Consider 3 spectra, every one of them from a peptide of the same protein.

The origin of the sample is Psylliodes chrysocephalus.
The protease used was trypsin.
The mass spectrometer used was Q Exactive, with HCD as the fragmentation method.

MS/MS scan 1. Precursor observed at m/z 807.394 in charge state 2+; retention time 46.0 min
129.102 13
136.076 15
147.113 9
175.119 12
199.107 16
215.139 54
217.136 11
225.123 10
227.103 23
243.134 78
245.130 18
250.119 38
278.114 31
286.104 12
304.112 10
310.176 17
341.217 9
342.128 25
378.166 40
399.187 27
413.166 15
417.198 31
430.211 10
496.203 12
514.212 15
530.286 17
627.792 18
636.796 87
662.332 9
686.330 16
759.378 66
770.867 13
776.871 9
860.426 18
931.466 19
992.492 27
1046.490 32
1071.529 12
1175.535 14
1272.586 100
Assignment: EIVPEDATPEWTAR
Reliability: almost certain
Annotation:
  175.12 y_1
  199.11 TP internal
  215.14 a_2
  225.12 b_2-H2O
  227.10 PE internal
  243.13 b_2
  342.13 PED internal
  399.19 ATPE internal
  413.17 PEDA internal
  514.21 PEDAT internal
  627.79 y_11-H2O++
  636.80 y_11++
  662.33 y_5
  686.33 y_12++
  759.38 y_6
  860.43 y_7
  931.47 y_8
  1046.49 y_9
  1175.54 y_10
  1272.59 y_11

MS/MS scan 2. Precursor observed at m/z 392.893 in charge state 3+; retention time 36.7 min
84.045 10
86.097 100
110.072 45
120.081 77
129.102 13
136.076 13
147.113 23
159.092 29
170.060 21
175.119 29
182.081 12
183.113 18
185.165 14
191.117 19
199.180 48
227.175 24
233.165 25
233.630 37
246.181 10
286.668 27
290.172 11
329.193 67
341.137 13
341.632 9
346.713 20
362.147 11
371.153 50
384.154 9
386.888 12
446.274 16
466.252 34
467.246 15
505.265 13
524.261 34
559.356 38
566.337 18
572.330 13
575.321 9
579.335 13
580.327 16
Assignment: QGWLLIHPGR
Reliability: almost certain
Annotation:
  84.05 imm(Q-NH3)
  86.10 imm(L/I)
  110.07 imm(H)
  159.09 imm(W)
  175.12 y_1
  199.18 LL-CO internal
  227.18 LL internal
  233.63 y_4++
  290.17 y_5++
  329.19 y_3
  346.71 y_6++
  386.89 parent-H2O+++
  466.25 y_4
  579.34 y_5
  580.33 b_5-H2O

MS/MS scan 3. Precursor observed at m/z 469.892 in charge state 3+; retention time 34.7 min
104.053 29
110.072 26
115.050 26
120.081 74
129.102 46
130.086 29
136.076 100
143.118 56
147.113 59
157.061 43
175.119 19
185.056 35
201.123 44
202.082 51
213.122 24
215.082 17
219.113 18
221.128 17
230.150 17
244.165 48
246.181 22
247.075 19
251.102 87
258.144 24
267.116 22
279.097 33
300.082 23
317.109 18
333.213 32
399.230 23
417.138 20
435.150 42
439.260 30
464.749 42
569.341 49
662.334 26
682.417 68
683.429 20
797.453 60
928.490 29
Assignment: SNDYMDIVHSVK
Reliability: almost certain
Annotation:
  104.05 imm(M)
  110.07 imm(H)
  129.10 y_1-H2O
  130.09 y_1-NH3
  136.08 imm(Y)
  147.11 y_1
  185.06 b_2-NH3
  202.08 b_2
  246.18 y_2
  247.08 MD internal
  251.10 DY-CO internal
  279.10 DY internal
  300.08 b_3-NH3
  317.11 b_3
  333.21 y_3
  399.23 y_7++
  464.75 y_8++
  569.34 y_5
  797.45 y_7
  928.49 y_8

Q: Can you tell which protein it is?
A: Fe2OG dioxygenase domain-containing protein (PSYICH_LOCUS13882, A0A9P0GJZ7).

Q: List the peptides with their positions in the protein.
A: EIVPEDATPEWTAR (353-366), SNDYMDIVHSVK (434-445), QGWLLIHPGR (706-715).

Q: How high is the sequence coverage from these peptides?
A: The coverage comes to 36 of 739 residues, or 5%.